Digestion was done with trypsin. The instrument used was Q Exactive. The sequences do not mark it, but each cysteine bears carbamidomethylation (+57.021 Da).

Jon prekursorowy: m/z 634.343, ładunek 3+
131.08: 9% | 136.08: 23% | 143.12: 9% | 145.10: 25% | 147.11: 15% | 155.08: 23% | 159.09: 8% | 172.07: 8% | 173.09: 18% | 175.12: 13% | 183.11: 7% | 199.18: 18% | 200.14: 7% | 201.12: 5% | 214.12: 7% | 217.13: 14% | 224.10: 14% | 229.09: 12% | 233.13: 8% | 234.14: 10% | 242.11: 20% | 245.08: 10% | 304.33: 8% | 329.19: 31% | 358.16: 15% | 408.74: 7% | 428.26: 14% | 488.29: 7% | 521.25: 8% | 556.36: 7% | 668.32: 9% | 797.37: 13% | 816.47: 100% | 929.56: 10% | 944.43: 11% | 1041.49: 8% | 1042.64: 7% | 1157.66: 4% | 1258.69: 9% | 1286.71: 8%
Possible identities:
#1 ATSAGNLEDLIPYKVPGR (prob. 0.99)
Mods: none; Chemical formula: C84H137N23O27; Share of listed intensity explained: 63%; Bonds covered: 10 of 17; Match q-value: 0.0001; Observed mass: 1900.007 Da; Stretches of unproven order: A1-T2, S3-L7, P12-Y13, P16-G17
Interpreted peaks:
131.08: 9% (unknown) | 136.08: 23% (imm. Y) | 143.12: 9% (unknown) | 145.10: 25% (a2) | 147.11: 15% (unknown) | 155.08: 23% (b2-18) | 159.09: 8% (unknown) | 172.07: 8% (int GN) | 173.09: 18% (b2) | 175.12: 13% (y1) | 183.11: 7% (unknown) | 199.18: 18% (unknown) | 200.14: 7% (unknown) | 201.12: 5% (unknown) | 214.12: 7% (unknown) | 217.13: 14% (unknown) | 224.10: 14% (unknown) | 229.09: 12% (unknown) | 233.13: 8% (unknown) | 234.14: 10% (unknown) | 242.11: 20% (b3-18) | 245.08: 10% (int ED) | 304.33: 8% (unknown) | 329.19: 31% (y3) | 358.16: 15% (int LED) | 408.74: 7% (y7^2) | 428.26: 14% (y4) | 488.29: 7% (int PYKV) | 521.25: 8% (unknown) | 556.36: 7% (y5) | 668.32: 9% (unknown) | 797.37: 13% (unknown) | 816.47: 100% (y7) | 929.56: 10% (y8) | 944.43: 11% (unknown) | 1041.49: 8% (unknown) | 1042.64: 7% (y9) | 1157.66: 4% (y10) | 1258.69: 9% (unknown) | 1286.71: 8% (y11)